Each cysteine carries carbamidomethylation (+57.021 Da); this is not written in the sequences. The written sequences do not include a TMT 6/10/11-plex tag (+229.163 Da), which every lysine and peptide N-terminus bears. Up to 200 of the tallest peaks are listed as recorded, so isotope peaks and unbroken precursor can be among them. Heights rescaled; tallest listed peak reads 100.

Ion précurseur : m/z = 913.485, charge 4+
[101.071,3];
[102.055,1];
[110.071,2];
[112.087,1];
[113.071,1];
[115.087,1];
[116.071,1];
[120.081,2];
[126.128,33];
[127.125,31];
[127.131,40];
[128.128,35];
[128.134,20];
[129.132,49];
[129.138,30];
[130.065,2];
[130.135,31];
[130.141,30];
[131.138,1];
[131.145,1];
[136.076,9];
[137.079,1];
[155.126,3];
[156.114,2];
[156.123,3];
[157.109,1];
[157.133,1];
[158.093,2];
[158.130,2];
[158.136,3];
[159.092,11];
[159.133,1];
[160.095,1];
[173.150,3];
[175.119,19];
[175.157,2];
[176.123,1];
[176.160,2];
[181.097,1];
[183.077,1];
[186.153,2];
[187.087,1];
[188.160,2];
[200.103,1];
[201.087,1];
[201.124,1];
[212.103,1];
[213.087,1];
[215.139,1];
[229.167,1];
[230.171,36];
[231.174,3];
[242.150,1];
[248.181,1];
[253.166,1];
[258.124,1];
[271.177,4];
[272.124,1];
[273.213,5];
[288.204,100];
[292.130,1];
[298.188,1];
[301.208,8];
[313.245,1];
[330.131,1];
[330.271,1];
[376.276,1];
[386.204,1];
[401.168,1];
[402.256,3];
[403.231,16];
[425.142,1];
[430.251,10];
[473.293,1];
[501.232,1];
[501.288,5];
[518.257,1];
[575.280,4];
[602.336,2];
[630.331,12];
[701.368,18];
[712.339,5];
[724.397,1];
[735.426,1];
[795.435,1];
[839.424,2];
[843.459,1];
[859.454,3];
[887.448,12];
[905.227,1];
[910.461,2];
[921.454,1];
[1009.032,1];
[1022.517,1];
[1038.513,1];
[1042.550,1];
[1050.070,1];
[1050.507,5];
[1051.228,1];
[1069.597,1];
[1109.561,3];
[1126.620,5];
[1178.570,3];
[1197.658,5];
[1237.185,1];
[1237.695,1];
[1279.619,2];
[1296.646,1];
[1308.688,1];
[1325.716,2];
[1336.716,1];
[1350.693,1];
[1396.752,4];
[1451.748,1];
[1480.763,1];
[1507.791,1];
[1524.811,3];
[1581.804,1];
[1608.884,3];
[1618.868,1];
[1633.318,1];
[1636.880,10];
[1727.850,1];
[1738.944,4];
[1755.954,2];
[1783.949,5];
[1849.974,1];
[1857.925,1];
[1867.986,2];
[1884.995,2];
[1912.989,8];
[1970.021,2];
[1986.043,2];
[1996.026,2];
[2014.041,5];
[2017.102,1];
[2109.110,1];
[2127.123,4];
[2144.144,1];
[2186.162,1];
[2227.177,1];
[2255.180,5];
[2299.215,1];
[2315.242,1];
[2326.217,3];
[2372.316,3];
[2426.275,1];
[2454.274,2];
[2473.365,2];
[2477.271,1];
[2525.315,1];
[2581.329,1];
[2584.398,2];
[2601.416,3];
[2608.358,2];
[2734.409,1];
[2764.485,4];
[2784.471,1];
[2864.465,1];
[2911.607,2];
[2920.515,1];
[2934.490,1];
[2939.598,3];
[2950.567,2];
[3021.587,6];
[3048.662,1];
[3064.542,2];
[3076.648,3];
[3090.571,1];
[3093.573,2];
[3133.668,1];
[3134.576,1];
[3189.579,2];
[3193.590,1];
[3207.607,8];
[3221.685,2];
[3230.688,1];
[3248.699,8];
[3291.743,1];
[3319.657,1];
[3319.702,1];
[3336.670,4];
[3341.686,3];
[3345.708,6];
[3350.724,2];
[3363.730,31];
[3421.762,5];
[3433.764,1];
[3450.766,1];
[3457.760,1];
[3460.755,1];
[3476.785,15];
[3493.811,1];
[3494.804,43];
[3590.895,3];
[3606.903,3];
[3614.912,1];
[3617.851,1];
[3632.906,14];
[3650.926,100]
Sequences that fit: {"AEAEAWYQTKFETLQAQAGKHGDDLR": 0.99}
Mods: only the fixed ones; Formula: C154[13C]12H255N40[15N]3O49; Monoisotopic mass: 3649.9097 Da; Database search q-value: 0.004; Organism: Homo sapiens; Precursor neutral mass: 3649.911 Da
Peak assignments:
175.119,y1 +R
288.204,y2 +L
403.231,y3 +D
518.257,y4 +D
575.280,y5 +G
712.339,y6 +H
1069.597,y7 +K
1126.620,y8 +G
1197.658,y9 +A
1325.716,y10 +Q
1396.752,y11 +A
1524.811,y12 +Q
1738.944,y14 +TL
1867.986,y15 +E
2372.316,y17 +KF
2473.365,y18 +T
1237.185,y18(2+)
2601.416,y19 +Q
2764.485,y20 +Y
2950.567,y21 +W
3021.587,y22 +A
3221.685,y24 +AE
3350.724,y25 +E
301.208,b1 +A
430.251,b2 +E
501.288,b3 +A
630.331,b4 +E
701.368,b5 +A
887.448,b6 +W
1050.507,b7 +Y
1178.570,b8 +Q
1279.619,b9 +T
1636.880,b10 +K
1783.949,b11 +F
1912.989,b12 +E
2014.041,b13 +T
2127.123,b14 +L
2255.180,b15 +Q
2326.217,b16 +A
2454.274,b17 +Q
2525.315,b18 +A
2939.598,b20 +GK
3076.648,b21 +H
3133.668,b22 +G
3248.699,b23 +D
3363.730,b24 +D
3476.785,b25 +L
157.109,y1-18
158.093,y1-17
271.177,y2-17
386.204,y3-17
501.232,y4-17
1308.688,y10-17
1507.791,y12-17
1849.974,y15-18
2584.398,y19-17
1618.868,b10-18
1996.026,b13-18
2109.110,b14-18
3230.688,b23-18
3345.708,b24-18
273.213,a1
402.256,a2
473.293,a3
602.336,a4
859.454,a6
1022.517,a7
1608.884,a10
1755.954,a11
1884.995,a12
1986.043,a13
2227.177,a15
2426.275,a17
2911.607,a20
3048.662,a21
3650.926,prec
183.077,internal EA-18
200.103,internal QA
201.087,internal EA
215.139,internal TL
242.150,internal LQ
258.124,internal AW
272.124,internal AEA
292.130,internal YQ
330.131,internal EAE
401.168,internal EAEA
425.142,internal HGDD
735.426,internal TKFE
101.071,immonium Q
102.055,immonium E
110.071,immonium H
112.087,immonium R-17
120.081,immonium F
136.076,immonium Y
159.092,immonium W
230.171,tag ion
126.128,reporter ion
127.125,reporter ion
127.131,reporter ion
128.128,reporter ion
128.134,reporter ion
129.132,reporter ion
129.138,reporter ion
130.135,reporter ion
130.141,reporter ion
131.138,reporter ion
131.145,reporter ion
137.079,immonium Y M+1
160.095,immonium W M+1
176.123,y1 M+1
231.174,tag ion M+1
1237.695,y18(2+) M+1

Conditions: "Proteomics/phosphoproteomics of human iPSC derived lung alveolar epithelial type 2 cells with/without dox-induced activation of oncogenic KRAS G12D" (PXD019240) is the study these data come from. Sample origin: Homo sapiens. Sample details: strain: iPSC line with NKX2-1 GFP and SFTPC tdTomato reporters; material: iPSC-derived alveolar epithelial type 2 cells; genotype: doxycycline-inducible KRAS G12D in AAVS1; extract: whole proteome; tmt mix: doxycycline vs vehicle. Proteolysis was carried out with trypsin. Analysis was carried out on Q Exactive HF-X. These are deconvoluted peaks, so an ion of higher charge, the precursor included, can appear at its 1+ m/z.